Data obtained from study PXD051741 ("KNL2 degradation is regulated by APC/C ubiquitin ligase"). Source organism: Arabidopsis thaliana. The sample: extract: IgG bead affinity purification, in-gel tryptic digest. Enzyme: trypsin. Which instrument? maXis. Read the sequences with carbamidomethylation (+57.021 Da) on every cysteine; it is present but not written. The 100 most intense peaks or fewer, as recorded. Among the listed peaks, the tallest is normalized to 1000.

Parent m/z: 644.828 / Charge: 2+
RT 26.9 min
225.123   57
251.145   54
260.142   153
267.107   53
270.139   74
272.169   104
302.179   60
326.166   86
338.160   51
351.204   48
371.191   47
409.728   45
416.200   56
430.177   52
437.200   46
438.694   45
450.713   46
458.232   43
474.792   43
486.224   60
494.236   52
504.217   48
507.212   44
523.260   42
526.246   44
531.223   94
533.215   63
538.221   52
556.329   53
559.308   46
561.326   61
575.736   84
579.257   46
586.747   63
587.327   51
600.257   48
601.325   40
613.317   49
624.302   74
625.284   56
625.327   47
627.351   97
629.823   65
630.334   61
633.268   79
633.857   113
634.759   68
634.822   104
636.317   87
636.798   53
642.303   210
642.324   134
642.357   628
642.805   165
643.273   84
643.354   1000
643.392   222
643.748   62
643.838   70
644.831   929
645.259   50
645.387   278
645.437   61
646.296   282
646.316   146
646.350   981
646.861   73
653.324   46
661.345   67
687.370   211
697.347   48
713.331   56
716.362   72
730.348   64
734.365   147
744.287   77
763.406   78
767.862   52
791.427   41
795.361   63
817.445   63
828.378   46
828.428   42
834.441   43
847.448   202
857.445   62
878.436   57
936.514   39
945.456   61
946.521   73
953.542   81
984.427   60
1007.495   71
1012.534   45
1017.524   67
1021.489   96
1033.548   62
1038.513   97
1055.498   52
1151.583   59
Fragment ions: y4 at 526.25; y9 at 1038.51; y10 at 1151.58; b2 at 251.15; b4 at 494.24; b7 at 763.41; b9 at 1055.50; y9-NH3 at 1021.49; precursor-NH3++ at 636.32
Ranking:
- HLQDVGLYESK (confidence 0.90)
Elemental formula: C57H89N15O19
Calculated monoisotopic mass: 1287.6459 Da
Explained intensity: 6%
Bond coverage: 5 of 10
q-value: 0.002
Residues whose order the peaks leave open: Q3-D4, V5-L7, Y8-E9, S10-K11